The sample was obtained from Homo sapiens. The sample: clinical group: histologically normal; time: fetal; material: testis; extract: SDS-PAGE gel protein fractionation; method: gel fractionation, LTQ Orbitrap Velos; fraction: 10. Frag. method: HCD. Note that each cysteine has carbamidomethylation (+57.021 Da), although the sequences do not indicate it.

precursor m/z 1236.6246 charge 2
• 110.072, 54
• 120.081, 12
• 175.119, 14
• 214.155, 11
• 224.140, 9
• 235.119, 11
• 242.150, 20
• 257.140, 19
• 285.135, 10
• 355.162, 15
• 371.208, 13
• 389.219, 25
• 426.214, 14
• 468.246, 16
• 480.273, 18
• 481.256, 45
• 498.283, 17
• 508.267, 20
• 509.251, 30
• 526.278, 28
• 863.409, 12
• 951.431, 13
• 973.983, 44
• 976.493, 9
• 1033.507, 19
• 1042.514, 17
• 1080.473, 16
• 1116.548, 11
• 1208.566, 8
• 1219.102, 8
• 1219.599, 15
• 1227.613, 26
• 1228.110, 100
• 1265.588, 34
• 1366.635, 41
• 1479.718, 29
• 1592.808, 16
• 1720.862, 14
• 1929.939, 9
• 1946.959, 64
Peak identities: 951.431 (y(9)); 1080.473 (y(10) +E); 1208.566 (y(11) +K); 1265.588 (y(12) +G); 1366.635 (y(13) +T); 1479.718 (y(14) +I); 1592.808 (y(15) +L); 1720.862 (y(16) +Q); 1946.959 (y(18) +PE); 973.983 (y(18)(2+)); 1042.514 (y(19)(2+) +H); 242.150 (b(2) +QL); 389.219 (b(3) +F); 526.278 (b(4) +H); 1929.939 (y(18)-NH3); 1033.507 (y(19)-H2O(2+)); 224.140 (b(2)-H2O); 371.208 (b(3)-H2O); 508.267 (b(4)-H2O); 509.251 (b(4)-NH3); 863.409 (b(7)-NH3); 976.493 (b(8)-NH3); 214.155 (a(2)); 498.283 (a(4)); 1227.613 (p-H2O(2+)); 1228.110 (p-NH3(2+)); 235.119 (HP internal); 257.140 (FH-CO internal); 285.135 (FH internal); 355.162 (PEQ internal); 468.246 (PEQL internal); 110.072 (Imm-H); 120.081 (Imm-F)
Proposed sequence: QLFHPEQLITGKEDAANNYARG
Match confidence: 99%
Modifications: none; Theoretical neutral mass: 2471.2193 Da; Mass error: +6.2 ppm; Share of listed intensity explained: 86%; Order taken from the database: Q1-L2, P5-E6, D14-G22